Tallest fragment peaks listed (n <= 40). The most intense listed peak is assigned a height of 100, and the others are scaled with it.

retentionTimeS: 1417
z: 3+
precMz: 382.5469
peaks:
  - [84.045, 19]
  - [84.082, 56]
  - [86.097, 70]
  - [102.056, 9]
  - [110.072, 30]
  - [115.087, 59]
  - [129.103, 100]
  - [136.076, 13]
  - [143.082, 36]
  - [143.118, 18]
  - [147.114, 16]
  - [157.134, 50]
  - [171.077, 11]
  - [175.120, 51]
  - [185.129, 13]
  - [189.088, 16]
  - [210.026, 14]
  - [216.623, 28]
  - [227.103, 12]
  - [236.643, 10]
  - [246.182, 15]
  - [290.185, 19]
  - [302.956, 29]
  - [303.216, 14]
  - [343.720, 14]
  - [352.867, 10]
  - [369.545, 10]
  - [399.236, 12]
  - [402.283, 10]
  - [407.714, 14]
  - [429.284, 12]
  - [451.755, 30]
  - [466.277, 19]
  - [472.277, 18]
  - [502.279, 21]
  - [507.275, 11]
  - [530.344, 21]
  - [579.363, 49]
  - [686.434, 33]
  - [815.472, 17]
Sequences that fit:
1. AATSEGVQVKR	high, 99%
Modifications: none | Molecular formula: C47H84N16O17 | Precursor mass error: -1.0 ppm | Protein's organism: Homo sapiens | Residues the ladder does not order: G6-V7
Fragment annotation:
mz,ion
84.05,immonium E-H2O
84.08,immonium K-NH3
102.06,immonium E
115.09,a2
143.08,b2
175.12,y1
303.22,y2
343.72,y6++
399.24,y7-H2O++
402.28,y3
451.76,y8++
502.28,y9++
530.34,y4
686.43,y6
815.47,y7

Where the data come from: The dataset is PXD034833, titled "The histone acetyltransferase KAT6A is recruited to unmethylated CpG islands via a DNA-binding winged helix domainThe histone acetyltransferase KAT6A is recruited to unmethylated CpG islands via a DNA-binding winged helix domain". The sample comes from Homo sapiens. Sample details: strain: HEK293; material: cells; extract: FLAG immunoprecipitation. The peptides come from proteins digested with trypsin. Recorded with HCD fragmentation (instrument: Q Exactive HF).